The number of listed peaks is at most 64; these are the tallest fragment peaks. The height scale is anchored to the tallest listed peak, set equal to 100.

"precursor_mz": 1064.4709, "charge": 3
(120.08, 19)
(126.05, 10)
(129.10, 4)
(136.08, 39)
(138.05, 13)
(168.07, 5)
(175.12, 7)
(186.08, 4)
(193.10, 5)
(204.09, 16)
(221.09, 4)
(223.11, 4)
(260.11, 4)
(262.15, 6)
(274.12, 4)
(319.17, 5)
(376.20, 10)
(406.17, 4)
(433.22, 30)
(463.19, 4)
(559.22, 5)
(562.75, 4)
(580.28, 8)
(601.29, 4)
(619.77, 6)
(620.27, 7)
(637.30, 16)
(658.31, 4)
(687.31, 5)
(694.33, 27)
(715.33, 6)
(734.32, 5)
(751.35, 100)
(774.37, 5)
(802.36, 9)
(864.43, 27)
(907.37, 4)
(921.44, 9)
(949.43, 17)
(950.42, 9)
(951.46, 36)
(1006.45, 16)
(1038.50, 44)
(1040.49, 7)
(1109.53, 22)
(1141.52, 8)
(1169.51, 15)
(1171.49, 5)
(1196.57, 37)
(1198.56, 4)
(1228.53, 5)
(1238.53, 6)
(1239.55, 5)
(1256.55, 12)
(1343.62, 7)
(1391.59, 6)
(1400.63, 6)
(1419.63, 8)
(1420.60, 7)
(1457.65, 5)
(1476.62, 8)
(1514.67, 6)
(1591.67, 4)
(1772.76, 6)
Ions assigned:
175.12,y1
262.15,y2
319.17,y3
376.20,y4
433.22,y5
580.28,y6
637.30,y7
694.33,y8
751.35,y9
864.43,y10
951.46,y11
1038.50,y12
1109.53,y13
1196.57,y14
1343.62,y15
274.12,b2
601.29,b6
658.31,b7
715.33,b8
802.36,b9
949.43,b10
1006.45,b11
1169.51,b12
1256.55,b13
1419.63,b14
1476.62,b15
620.27,y7-NH3
734.32,y9-NH3
1238.53,b13-H2O
619.77,b13-H2O²⁺
774.37,a9
921.44,a10
1141.52,a12
193.10,internal-GY-CO
221.09,internal-GY
120.08,imm. F
136.08,imm. Y
Interpretation: VC[Propionamide]GRGGGGSFGYSYGGGSGGGFSASSLGGGFGGGSR
Chance of being right: 70%

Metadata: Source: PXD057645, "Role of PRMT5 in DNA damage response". Sample species: Homo sapiens. The sample: treatment: untreated. The peptides come from proteins digested with trypsin. Fragmentation was carried out by HCD, with Orbitrap Exploris 240 as the instrument.